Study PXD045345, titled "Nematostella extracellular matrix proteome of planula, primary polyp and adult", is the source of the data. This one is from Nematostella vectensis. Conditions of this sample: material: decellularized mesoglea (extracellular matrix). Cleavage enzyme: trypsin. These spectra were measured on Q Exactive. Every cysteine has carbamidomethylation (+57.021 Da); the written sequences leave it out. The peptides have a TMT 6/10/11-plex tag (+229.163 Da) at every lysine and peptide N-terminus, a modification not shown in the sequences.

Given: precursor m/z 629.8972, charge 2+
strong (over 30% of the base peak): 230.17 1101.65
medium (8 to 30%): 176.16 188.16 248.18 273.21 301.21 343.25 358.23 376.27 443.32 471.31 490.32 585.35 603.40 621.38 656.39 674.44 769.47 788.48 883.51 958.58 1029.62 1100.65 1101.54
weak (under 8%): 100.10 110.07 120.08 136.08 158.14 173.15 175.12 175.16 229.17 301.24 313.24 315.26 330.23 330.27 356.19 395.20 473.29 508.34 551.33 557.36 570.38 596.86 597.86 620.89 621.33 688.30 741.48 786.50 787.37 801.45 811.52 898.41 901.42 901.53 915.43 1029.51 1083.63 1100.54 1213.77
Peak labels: 376.27 (y1 +K); 490.32 (y2 +N); 603.40 (y3 +L); 674.44 (y4 +A); 788.48 (y5 +N); 958.58 (y7 +GI); 301.21 (b1 +A); 358.23 (b2 +G); 471.31 (b3 +I); 585.35 (b4 +N); 656.39 (b5 +A); 769.47 (b6 +L); 883.51 (b7 +N); 473.29 (y2-NH3); 273.21 (a1); 330.23 (a2); 443.32 (a3); 557.36 (a4); 741.48 (a6); 620.89 (parent-H2O++); 621.38 (parent-NH3++); 356.19 (int. GINA); 230.17 (tag ion)
Call: AGINALNK, 99%
Modifications: only the fixed ones
Chemical formula: C50[13C]8H101N13[15N]2O15
Matched intensity: 58%
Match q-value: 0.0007
Protein: Uncharacterized protein (NEMVEDRAFT_v1g220884, A7T1E4)
Organism: Nematostella vectensis
Measured neutral mass: 1257.780 Da
Residues the ladder does not order: none